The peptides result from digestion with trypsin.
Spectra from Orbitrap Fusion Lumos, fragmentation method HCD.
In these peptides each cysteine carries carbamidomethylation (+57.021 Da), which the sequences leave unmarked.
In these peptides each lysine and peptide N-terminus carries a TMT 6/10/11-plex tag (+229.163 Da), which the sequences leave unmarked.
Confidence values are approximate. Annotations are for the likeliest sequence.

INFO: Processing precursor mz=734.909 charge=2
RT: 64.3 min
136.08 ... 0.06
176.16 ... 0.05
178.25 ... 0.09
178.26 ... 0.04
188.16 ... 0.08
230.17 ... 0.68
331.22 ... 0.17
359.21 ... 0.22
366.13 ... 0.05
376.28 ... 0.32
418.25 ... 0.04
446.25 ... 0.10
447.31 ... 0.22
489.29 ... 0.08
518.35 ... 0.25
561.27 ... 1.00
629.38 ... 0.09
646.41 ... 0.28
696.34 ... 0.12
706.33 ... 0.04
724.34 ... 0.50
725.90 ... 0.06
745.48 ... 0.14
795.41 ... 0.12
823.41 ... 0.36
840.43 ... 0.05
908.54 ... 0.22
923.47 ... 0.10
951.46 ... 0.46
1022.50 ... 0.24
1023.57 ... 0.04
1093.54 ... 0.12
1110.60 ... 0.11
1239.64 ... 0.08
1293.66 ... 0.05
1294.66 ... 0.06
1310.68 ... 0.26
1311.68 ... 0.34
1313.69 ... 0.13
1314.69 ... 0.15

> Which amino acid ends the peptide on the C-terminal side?
K, lysine.

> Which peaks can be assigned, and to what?
136.08 immonium Y; 230.17 tag ion; 331.22 a1; 359.21 b1; 366.13 internal SDY; 376.28 y1; 418.25 a2; 446.25 b2; 447.31 y2; 518.35 y3; 561.27 b3; 629.38 y4-NH3; 646.41 y4; 696.34 a4; 706.33 b4-H2O; 724.34 b4; 725.90 precursor-H2O++; 745.48 y5; 795.41 a5; 823.41 b5; 908.54 y6; 923.47 a6; 951.46 b6; 1022.50 b7; 1023.57 y7; 1093.54 b8; 1110.60 y8

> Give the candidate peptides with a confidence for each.
ESDYVQAAK
Probability correct: 99%
Also possible: none close

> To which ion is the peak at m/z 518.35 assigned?
The ion y3 gives the peak at m/z 518.35; it corresponds to the last 3 residues (AAK), charge 1+.

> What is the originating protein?
Binding-protein-dependent transport systems inner membrane component (Dhaf_0455, B8G1Z9), residues 197 to 205.

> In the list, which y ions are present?
y1, y2, y3, y4, y5, y6, y7 and y8.

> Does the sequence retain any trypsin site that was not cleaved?
No, none.